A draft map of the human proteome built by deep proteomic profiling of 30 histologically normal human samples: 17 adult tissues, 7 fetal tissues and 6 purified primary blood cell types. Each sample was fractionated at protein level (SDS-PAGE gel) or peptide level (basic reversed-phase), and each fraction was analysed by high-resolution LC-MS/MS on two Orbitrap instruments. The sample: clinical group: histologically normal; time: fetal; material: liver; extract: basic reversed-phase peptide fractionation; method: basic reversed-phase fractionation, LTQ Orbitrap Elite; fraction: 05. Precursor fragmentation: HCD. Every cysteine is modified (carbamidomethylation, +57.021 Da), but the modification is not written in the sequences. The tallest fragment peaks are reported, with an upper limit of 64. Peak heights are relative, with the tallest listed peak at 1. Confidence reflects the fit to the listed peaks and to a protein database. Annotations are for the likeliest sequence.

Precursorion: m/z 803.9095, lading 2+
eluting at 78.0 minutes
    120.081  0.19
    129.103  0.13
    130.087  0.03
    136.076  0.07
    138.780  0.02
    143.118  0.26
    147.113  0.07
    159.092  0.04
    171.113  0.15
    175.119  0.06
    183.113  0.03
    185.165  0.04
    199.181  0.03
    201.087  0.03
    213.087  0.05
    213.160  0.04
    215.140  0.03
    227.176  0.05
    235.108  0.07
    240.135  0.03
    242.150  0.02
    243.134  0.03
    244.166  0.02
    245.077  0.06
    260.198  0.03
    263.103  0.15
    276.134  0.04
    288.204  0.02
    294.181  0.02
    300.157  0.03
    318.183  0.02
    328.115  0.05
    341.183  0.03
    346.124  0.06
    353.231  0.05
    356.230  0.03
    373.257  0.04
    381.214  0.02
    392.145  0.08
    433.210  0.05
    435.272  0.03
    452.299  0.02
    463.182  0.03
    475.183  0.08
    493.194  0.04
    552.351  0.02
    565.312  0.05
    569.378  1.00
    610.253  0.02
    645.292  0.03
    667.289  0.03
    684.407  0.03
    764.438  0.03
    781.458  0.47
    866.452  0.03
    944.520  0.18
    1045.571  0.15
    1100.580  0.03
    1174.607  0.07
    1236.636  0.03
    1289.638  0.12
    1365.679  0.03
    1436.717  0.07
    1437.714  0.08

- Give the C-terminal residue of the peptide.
  It is valine (V).

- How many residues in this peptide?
  The peptide has 14 residues.

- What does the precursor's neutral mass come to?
  Neutral mass = 2 × (m/z − 1.00728) = 1605.804 Da.

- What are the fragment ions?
  y5 (569.378), y7 (781.458), a2 (143.118), immonium F (120.081), y8 (944.520), y9 (1045.571), b2 (171.113), int. FD (263.103), y11 (1289.638), y12 iso1 (1437.714), int. FDE (392.145), immonium Y (136.076), y12 (1436.717), y10 (1174.607), int. FD-CO (235.108), int. DE (245.077), int. DET (346.124), int. PVR (353.231), int. DET-H2O (328.115), int. PDPVR (565.312), b4 (433.210), int. PD (213.087), y3 (373.257), int. FDET (493.194), y7-NH3 (764.438), y6 (684.407), b6-H2O (645.292), y3-NH3 (356.230), int. PVRV (452.299), y5-NH3 (552.351), b3 (318.183)

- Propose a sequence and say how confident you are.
  AVFDETYPDPVRVV
Probability correct: 0.99
Lower-ranked matches: none close